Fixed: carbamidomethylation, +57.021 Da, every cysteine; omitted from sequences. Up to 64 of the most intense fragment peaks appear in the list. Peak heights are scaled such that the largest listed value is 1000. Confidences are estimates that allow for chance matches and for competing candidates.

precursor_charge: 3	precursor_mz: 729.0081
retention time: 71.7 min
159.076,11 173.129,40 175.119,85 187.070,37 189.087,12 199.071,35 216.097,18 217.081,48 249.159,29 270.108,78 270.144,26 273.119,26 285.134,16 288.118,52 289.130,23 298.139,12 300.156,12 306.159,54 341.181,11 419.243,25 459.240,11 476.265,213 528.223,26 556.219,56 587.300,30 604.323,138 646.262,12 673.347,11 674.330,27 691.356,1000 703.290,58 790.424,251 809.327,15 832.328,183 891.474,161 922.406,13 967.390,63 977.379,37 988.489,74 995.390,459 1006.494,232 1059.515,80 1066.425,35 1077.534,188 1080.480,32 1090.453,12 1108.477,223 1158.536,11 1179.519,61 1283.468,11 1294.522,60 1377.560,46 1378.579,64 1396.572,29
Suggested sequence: GETMHFEYIADTVSQGLMR (near certain)
Modifications: none
Matched intensity: 89%
Bonds covered: 16 of 18
Protein: 6,7-dimethyl-8-ribityllumazine synthase (SMACR_04237, A0A8S8ZM58)
Location: 126-144
Taxon: Sordaria macrospora
Residues the ladder does not order: G1-E2, M4-H5
Labelled peaks:
  691.356 y6
  995.390 b8
  790.424 y7
  1006.494 y9
  1108.477 b9
  476.265 y4
  1077.534 y10
  832.328 b7
  891.474 y8
  604.323 y5
  175.119 y1
  1059.515 y10-H2O
  270.108 b3-H2O
  988.489 y9-H2O
  1179.519 b10
  703.290 b6
  556.219 b5
  306.159 y2
  288.118 b3
  217.081 int. DT
  187.070 b2
  977.379 b8-H2O
  199.071 int. DT-H2O
  1080.480 a9
  587.300 y5-NH3
  674.330 y6-NH3
  528.223 a5
  273.119 int. SQG
  419.243 y3
  289.130 y2-NH3
  216.097 int. SQ
  285.134 int. HF
  189.087 int. DT-CO
  300.156 int. IAD
  673.347 y6-H2O
  459.240 y4-NH3
  159.076 a2

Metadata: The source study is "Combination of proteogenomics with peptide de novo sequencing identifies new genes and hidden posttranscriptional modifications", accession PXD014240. Organism(s): Sordaria macrospora. The sample: strain: R19027 (wild type); genotype: wild type; genome: PRJNA391581; material: mycelium; time: 7 days; medium: BMM liquid medium; method: trypsin digestion, pH 8. enzyme=trypsin.